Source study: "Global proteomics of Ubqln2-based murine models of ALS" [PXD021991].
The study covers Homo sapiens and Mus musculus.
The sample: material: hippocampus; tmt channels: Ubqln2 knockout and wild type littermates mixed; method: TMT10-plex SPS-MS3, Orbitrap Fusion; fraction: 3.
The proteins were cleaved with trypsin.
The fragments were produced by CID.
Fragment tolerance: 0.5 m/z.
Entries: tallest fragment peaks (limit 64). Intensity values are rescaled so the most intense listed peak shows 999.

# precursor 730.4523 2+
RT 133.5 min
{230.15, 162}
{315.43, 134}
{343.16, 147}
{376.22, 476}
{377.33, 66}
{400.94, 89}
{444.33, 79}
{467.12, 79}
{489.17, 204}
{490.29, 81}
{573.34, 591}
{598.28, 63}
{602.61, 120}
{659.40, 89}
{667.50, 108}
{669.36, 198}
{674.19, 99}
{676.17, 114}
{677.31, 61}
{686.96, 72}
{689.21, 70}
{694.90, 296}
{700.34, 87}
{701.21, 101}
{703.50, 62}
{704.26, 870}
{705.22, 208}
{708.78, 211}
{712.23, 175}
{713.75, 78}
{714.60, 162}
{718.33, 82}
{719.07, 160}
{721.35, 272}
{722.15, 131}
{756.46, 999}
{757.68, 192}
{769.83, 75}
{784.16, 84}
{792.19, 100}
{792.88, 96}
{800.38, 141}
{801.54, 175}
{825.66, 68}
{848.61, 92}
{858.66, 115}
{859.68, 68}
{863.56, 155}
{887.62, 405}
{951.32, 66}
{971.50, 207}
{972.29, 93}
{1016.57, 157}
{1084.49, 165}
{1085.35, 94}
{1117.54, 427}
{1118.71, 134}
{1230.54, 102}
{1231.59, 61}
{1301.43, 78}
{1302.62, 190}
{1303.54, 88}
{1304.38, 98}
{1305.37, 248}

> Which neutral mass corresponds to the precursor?
1458.890 Da = 2 × (m/z − 1.00728).

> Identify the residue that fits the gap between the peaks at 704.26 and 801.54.
Taking the difference yields 97.28, in agreement with proline (P), residue mass 97.05.

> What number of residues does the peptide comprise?
Peptide length = 9 residues.

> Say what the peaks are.
- b1, 343.16
- y1, 376.22
- y1 M+1, 377.33
- y2, 489.17
- y2 M+1, 490.29
- b3, 573.34
- y3, 602.61
- y4, 659.40
- b4, 704.26
- b4 M+1, 705.22
- precursor-18^2+, 721.35
- y5, 756.46
- b5, 801.54
- y6, 887.62
- b7, 971.50
- y7, 1016.57
- b8, 1084.49
- b8 M+1, 1085.35
- y8, 1117.54
- y8 M+1, 1118.71

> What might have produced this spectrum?
(tmt)-ITEMPGIIK(tmt) [0.99]